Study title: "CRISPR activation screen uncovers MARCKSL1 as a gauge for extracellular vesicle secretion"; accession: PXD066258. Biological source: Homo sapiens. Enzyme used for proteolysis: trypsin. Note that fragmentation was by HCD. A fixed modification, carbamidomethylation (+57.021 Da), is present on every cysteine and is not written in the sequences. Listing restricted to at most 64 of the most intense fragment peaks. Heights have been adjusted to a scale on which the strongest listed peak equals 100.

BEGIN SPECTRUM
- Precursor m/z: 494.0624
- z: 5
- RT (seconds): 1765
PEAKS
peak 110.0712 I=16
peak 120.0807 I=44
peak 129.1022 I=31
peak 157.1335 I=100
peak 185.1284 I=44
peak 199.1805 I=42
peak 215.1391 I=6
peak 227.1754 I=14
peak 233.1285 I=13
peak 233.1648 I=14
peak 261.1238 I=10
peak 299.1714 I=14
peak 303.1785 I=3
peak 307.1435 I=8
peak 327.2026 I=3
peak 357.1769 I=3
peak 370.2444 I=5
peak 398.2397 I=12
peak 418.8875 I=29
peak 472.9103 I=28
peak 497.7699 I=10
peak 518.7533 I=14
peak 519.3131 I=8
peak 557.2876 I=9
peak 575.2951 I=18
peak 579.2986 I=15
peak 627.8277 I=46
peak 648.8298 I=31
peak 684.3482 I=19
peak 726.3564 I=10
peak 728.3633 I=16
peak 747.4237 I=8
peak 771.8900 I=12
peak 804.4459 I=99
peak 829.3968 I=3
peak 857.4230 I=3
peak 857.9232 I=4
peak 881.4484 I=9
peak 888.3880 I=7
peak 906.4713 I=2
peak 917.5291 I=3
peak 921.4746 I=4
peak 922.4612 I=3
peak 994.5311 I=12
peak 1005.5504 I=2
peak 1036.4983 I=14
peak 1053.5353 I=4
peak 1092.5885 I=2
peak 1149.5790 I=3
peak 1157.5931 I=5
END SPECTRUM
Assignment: AINVLLEGNPDTHSWEMVGKKK
Confidence in the match: 90%
Could also be: none
Mods: none; Calculated mass: 2465.2737 Da; Backbone bonds with an ion: 7 of 21; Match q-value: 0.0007; Source protein: Ubiquitin-associated protein 2-like (UBAP2L, Q14157); Position in protein: 82-103; Protein's organism: Homo sapiens; Precursor neutral mass: 2465.276 Da; Order not fixed by the main ion series: A1-I2, L5-E7, G8-N9, P10-H13, W15-K22
Annotation: 110.0712 is immonium H | 129.1022 is y1-18 | 157.1335 is a2 | 185.1284 is b2 | 299.1714 is b3 | 327.2026 is internal INV | 370.2444 is a4 | 398.2397 is b4 | 771.8900 is y13^2 | 857.4230 is y15^2 | 857.9232 is y15^2 iso1 | 1005.5504 is y8 | 1092.5885 is y9